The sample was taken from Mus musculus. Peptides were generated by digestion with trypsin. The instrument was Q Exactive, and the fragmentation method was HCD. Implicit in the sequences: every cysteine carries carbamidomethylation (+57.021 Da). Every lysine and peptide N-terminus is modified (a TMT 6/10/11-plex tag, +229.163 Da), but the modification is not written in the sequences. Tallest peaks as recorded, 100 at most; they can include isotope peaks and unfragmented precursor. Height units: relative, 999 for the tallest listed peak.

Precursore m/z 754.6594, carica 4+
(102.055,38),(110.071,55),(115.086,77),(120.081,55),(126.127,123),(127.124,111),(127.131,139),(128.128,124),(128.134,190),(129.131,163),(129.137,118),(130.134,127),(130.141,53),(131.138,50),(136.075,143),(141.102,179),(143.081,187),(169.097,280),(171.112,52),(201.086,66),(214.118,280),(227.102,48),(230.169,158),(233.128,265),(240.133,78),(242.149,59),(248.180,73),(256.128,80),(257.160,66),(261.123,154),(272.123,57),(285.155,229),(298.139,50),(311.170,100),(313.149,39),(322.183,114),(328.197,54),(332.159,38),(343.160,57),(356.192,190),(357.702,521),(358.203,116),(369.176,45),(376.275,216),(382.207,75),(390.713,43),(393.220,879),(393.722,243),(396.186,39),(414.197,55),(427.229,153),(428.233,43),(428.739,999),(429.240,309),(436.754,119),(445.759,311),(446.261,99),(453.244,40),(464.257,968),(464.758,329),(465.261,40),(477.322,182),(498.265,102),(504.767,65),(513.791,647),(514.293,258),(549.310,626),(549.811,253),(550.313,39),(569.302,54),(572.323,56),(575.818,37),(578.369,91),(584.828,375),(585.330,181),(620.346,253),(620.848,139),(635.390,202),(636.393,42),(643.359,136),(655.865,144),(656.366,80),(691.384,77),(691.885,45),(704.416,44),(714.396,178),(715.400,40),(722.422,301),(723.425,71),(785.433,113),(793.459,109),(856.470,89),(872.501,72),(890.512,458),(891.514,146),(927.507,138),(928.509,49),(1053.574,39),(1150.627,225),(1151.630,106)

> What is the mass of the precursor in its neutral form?
Subtract 1.00728 from the m/z and multiply the result by 4: 3014.608 Da.

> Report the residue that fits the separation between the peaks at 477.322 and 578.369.
Observed 101.047, residue mass 101.048, matched to threonine (T).

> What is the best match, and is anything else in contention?
1) EAAAAAAAAVAAAAAAAAAAEPYPASGTTK: confident, 99%

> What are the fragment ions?
imm E (102.055), tag reporter (126.127), tag reporter (127.124), tag reporter (127.131), tag reporter (128.128), tag reporter (128.134), tag reporter (129.131), tag reporter (129.137), tag reporter (130.134), tag reporter (130.141), tag reporter (131.138), imm Y (136.075), internal AAA (214.118), intact tag (230.169), internal AAV (242.149), internal PAS (256.128), internal AAE (272.123), internal AAAA (285.155), internal AEP (298.139), internal PASG (313.149), internal YPA (332.159), internal AAAE (343.160), internal AAEP (369.176), y1+ (376.275), internal PASGT (414.197), y7-H2O++ (436.754), y7++ (445.759), y7++ isotope (446.261), y2+ (477.322), b4+ (572.323), y9++ (575.818), y3+ (578.369), y4+ (635.390), y4+ isotope (636.393), b5+ (643.359), y5-H2O+ (704.416), b6+ (714.396), b6+ isotope (715.400), y5+ (722.422), y5+ isotope (723.425), b7+ (785.433), y6+ (793.459), b8+ (856.470), y7-H2O+ (872.501), y7+ (890.512), y7+ isotope (891.514), b9+ (927.507), b9+ isotope (928.509), y8+ (1053.574), y9+ (1150.627), y9+ isotope (1151.630)

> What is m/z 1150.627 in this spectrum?
For m/z 1150.627, the assignment is y9+: the last 9 residues (PYPASGTTK), charge 1+.